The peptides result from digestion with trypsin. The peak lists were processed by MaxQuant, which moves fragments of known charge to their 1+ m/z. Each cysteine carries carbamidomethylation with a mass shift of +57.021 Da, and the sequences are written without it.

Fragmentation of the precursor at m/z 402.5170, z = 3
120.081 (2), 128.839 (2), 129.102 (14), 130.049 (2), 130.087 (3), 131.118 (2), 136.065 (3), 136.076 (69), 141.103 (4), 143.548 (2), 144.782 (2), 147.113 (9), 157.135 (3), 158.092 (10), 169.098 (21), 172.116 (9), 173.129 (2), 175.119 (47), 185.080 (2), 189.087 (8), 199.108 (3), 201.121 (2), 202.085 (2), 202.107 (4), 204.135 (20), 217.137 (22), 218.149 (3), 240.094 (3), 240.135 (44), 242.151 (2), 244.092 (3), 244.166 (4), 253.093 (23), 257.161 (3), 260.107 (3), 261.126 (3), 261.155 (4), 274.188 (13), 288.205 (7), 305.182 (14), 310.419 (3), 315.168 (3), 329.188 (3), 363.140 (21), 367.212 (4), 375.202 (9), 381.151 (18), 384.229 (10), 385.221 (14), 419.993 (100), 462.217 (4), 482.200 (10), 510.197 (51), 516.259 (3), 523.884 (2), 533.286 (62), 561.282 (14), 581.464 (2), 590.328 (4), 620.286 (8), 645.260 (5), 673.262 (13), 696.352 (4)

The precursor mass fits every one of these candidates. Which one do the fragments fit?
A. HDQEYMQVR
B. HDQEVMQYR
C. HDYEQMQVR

Answer: A, HDQEYMQVR.

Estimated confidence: 99%
Identified fragments:
136.076	imm. Y
158.092	y1-NH3
175.119	y1
244.092	int DQ
253.093	b2
257.161	y2-NH3
260.107	int MQ
274.188	y2
363.140	b3-H2O
381.151	b3
385.221	y3-NH3
482.200	a4
510.197	b4
516.259	y4-NH3
533.286	y4
645.260	a5
673.262	b5
696.352	y5